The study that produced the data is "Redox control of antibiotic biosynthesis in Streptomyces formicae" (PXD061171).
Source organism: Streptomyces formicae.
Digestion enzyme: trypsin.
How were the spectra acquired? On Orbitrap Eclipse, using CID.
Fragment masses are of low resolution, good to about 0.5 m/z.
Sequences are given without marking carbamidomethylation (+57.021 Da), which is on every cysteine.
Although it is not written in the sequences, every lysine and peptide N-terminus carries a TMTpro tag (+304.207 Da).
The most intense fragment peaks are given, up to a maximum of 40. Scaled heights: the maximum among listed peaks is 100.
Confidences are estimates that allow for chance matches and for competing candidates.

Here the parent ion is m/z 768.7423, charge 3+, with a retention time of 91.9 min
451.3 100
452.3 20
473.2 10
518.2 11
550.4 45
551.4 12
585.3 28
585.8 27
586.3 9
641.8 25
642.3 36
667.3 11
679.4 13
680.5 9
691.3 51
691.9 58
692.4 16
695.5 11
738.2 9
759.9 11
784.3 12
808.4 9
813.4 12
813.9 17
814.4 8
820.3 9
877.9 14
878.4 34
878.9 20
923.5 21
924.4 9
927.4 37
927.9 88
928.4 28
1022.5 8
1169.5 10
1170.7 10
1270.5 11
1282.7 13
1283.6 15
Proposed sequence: DYSEEVAALVDEEVK
Match probability: 0.99
Mods: only the fixed ones | Formula: C89[13C]14H164N18[15N]4O36 | Calculated monoisotopic mass: 2303.2030 Da | Precursor error: +0.9 ppm | Intensity explained: 56% | Cleavages seen: 7 of 14 | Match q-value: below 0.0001 | Source protein: ATP-dependent zinc metalloprotease FtsH (ftsH, A0ABY3WJ13) | Precursor neutral mass: 2303.205 Da | Stretches of unproven order: D1-A8
Matched peaks: 451.3: y1; 452.3: y1 isotope; 550.4: y2; 551.4: y2 isotope; 585.3: b8 2+; 641.8: b9 2+; 679.4: y3; 691.3: b10 2+; 808.4: y4; 813.4: b12 2+; 878.4: b13 2+; 923.5: y5; 924.4: y5 isotope; 927.9: b14 2+; 1022.5: y6; 1169.5: b8; 1282.7: b9